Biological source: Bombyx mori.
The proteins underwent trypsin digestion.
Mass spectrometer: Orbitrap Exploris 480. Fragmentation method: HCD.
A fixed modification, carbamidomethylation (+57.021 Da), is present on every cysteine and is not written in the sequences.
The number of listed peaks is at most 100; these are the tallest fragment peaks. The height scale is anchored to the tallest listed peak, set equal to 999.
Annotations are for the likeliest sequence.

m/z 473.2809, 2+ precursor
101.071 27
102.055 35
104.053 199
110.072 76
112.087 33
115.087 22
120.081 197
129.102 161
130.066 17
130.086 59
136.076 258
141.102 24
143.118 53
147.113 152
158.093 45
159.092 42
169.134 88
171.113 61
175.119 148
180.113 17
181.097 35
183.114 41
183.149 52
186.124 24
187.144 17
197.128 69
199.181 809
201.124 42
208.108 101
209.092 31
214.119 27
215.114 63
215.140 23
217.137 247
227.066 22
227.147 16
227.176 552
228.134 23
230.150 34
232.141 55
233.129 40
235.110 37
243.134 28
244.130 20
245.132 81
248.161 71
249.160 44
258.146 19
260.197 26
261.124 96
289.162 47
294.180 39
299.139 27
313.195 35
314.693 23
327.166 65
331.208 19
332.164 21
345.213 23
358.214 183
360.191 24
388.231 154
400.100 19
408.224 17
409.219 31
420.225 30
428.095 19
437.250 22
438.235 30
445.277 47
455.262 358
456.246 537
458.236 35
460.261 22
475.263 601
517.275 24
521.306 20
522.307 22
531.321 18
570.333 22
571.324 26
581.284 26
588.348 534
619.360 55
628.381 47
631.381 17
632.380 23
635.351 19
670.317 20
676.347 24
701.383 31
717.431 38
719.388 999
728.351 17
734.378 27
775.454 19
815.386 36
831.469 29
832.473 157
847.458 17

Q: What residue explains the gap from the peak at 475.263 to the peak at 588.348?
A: The gap equals 113.085 and corresponds to leucine or isoleucine (L/I), which has a residue mass of 113.084.

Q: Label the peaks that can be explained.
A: y1 175.119 | y2 232.141 | y3 331.208 | y4 388.231 | y5 475.263 | y6 588.348 | y7 719.388 | y8 832.473 | b2 227.176 | b3 358.214 | y1-NH3 158.093 | y2-NH3 215.114 | y5-NH3 458.236 | y6-H2O 570.333 | y6-NH3 571.324 | y7-H2O 701.383 | y8-NH3²⁺ 408.224 | a2 199.181 | int. LS-H2O 183.114 | int. LS 201.124 | int. GVG 214.119 | int. LM-CO 217.137 | int. SGV 244.130 | int. LM 245.132 | int. LSG 258.146 | int. MLS 332.164 | imm(M) 104.053 | imm(R-NH3) 112.087

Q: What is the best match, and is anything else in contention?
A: LLMLSGVGR (almost certain, 99%)

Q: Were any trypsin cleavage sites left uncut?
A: No site was missed.

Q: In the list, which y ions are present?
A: y1, y2, y3, y4, y5, y6, y7 and y8.

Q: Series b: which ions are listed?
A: b2 and b3.